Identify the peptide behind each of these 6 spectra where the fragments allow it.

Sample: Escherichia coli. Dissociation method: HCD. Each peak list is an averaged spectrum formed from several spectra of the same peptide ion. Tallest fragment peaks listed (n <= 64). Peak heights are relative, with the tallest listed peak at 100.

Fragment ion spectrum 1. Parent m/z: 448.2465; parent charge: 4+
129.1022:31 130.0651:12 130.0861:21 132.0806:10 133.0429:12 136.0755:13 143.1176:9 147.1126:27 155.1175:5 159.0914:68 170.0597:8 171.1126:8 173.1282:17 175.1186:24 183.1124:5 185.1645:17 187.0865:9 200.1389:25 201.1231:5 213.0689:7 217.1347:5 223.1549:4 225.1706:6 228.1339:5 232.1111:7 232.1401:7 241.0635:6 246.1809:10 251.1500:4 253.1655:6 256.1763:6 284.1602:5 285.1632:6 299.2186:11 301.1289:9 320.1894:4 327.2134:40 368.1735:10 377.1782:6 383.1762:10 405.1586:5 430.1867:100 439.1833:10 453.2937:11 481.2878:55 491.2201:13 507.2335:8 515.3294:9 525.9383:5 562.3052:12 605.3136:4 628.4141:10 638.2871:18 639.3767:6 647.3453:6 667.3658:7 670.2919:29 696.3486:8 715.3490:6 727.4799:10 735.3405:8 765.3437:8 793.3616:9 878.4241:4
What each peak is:
| m/z | ion |
|---|---|
| 159.09 | imm(W) |
| 481.29 | b5 |
| 327.21 | b3 |
| 129.10 | y1-H2O |
| 147.11 | y1 |
| 130.09 | y1-NH3 |
| 133.04 | imm(C(cam)) |
| 562.31 | y9 2+ |
| 299.22 | a3 |
| 453.29 | a5 |
| 246.18 | y2 |
| 667.37 | b6 |
| 232.14 | b5-H2O 2+ |
| 256.18 | b2 |
| 639.38 | a6 |
Matches:
  RVAPGWC(cam)VDRPHLVK	probable, 90%

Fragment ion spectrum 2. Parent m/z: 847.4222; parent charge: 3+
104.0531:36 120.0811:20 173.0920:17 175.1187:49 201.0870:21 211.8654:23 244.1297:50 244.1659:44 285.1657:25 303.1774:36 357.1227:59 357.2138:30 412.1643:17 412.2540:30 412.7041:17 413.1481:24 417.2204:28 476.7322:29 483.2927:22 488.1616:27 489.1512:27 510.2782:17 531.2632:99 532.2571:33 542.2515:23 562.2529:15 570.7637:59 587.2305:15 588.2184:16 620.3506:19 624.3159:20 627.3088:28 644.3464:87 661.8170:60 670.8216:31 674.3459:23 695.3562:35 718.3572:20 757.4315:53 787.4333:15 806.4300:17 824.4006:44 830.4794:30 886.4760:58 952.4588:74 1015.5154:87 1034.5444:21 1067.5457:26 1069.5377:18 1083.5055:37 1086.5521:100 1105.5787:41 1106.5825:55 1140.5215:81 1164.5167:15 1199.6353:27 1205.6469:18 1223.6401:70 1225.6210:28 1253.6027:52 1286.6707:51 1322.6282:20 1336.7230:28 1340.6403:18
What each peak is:
| m/z | ion |
|---|---|
| 1140.52 | b11 |
| 952.46 | b9 |
| 661.82 | b13-H2O 2+ |
| 570.76 | b11 2+ |
| 1253.60 | b12 |
| 175.12 | y1 |
| 824.40 | b8 |
| 1083.51 | b10 |
| 303.18 | y3 |
| 104.05 | imm(M) |
| 695.36 | b7 |
| 670.82 | b13 2+ |
| 476.73 | b9 2+ |
| 627.31 | b12 2+ |
| 1225.62 | a12 |
| 285.17 | b3 |
| 542.25 | b10 2+ |
| 201.09 | AE internal |
| 718.36 | b14-H2O 2+ |
| 1322.63 | b13-H2O |
| 624.32 | b6 |
| 1340.64 | b13 |
| 1069.54 | y10-H2O |
| 412.70 | b8 2+ |
| 173.09 | AE-CO internal |
| 510.28 | b5 |
| 562.25 | b11-NH3 2+ |
Matches:
  RGAPQNAEQMGISLAEELLNN(deam)GAR	likely, 65%
  RGAPQNAEQMGISLAEELLN(deam)NGAR	unlikely, 35%
Too few site-determining ions to place the modification firmly.

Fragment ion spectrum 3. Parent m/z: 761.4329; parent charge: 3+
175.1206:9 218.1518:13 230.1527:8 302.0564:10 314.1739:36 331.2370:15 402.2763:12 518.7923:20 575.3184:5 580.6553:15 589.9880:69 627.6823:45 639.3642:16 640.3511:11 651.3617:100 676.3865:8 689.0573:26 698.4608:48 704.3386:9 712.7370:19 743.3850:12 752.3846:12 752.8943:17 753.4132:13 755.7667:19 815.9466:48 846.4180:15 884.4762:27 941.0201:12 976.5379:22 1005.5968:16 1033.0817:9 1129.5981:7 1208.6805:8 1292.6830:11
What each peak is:
| m/z | ion |
|---|---|
| 815.95 | b14 2+ |
| 884.48 | b15 2+ |
| 976.54 | b17 2+ |
| 518.79 | b8 2+ |
| 755.77 | precursor-NH3 3+ |
| 639.36 | b10 2+ |
| 1005.60 | y10 |
| 331.24 | y3 |
| 218.15 | y2 |
| 402.28 | y4 |
| 941.02 | b16 2+ |
| 1033.08 | b18 2+ |
Matches:
  RRQLQQPEIQPNAAHLALAK	probable, 90%

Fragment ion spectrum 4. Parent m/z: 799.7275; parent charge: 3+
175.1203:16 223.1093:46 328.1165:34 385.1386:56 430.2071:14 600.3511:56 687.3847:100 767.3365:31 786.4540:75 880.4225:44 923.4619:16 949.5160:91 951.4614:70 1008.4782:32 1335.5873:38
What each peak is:
| m/z | ion |
|---|---|
| 687.38 | y6 |
| 949.52 | y8 |
| 786.45 | y7 |
| 951.46 | b9 |
| 600.35 | y5 |
| 385.14 | GPDD internal |
| 880.42 | b8 |
| 1335.59 | b13 |
| 328.12 | PDD internal |
| 1008.48 | b10 |
| 767.34 | b7 |
| 175.12 | y1 |
| 923.46 | a9 |
| 430.21 | b4 |
Matches:
  RSADSSYLAGPDDIYVSPSQIR	confident, 99%

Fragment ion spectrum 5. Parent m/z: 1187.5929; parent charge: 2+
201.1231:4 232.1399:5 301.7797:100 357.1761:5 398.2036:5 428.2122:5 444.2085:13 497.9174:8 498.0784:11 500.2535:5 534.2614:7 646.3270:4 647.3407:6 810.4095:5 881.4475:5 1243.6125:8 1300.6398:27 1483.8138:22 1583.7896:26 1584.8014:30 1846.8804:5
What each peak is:
| m/z | ion |
|---|---|
| 1584.80 | y15 isotope |
| 1300.64 | y12 |
| 1583.79 | y15 |
| 1243.61 | y11 |
| 534.26 | y5 |
| 647.34 | y6 |
| 357.18 | AGLD internal |
| 398.20 | b5-H2O |
| 232.14 | y2 |
| 810.41 | y7 |
| 881.45 | y8 |
| 201.12 | b2 |
Matches:
  SISAGLDFPSVGPQHAYLNSTGR	probable, 90%

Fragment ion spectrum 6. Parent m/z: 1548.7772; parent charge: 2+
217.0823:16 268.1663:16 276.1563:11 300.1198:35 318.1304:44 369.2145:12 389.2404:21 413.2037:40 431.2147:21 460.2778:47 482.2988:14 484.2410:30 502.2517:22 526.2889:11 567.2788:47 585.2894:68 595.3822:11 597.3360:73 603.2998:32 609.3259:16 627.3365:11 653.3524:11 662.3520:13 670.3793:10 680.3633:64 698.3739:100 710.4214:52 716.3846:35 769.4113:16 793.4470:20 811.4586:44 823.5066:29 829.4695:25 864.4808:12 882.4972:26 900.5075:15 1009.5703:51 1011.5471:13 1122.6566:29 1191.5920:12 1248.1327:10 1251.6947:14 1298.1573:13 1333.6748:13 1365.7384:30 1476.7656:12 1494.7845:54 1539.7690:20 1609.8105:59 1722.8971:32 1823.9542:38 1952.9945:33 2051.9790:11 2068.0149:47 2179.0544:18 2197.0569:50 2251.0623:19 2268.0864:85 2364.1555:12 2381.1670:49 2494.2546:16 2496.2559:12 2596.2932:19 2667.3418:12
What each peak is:
| m/z | ion |
|---|---|
| 698.37 | b7-H2O |
| 2268.09 | y20 |
| 597.34 | y5 |
| 585.29 | b6-H2O |
| 1609.81 | y14 |
| 1494.78 | y13 |
| 710.42 | y6 |
| 1009.57 | y9 |
| 2197.06 | y19 |
| 2381.17 | y21 |
| 460.28 | y4 |
| 2068.01 | y18 |
| 811.46 | b8-H2O |
| 318.13 | b3 |
| 413.20 | b4-H2O |
| 1823.95 | y16 |
| 300.12 | b3-H2O |
| 716.38 | b7 |
| 1952.99 | y17 |
| 1722.90 | y15 |
| 603.30 | b6 |
| 1365.74 | y12 |
| 484.24 | b5-H2O |
| 1122.66 | y10 |
| 823.51 | y7 |
| 882.50 | b9-H2O |
| 829.47 | b8 |
| 502.25 | b5 |
| 389.24 | y3 |
| 431.21 | b4 |
| 1539.77 | precursor-H2O 2+ |
| 2251.06 | y20-NH3 |
| 2179.05 | y19-H2O |
| 217.08 | b2 |
| 2494.25 | y22 |
| 900.51 | b9 |
| 1251.69 | y11 |
| 1333.67 | y24 2+ |
| 1298.16 | y23 2+ |
| 1011.55 | b10-H2O |
| 1476.77 | y13-H2O |
| 2364.16 | y21-NH3 |
| 276.16 | y2 |
Matches:
  SETIATLLAEDETLDENELGEILHAIEK	confident, 99%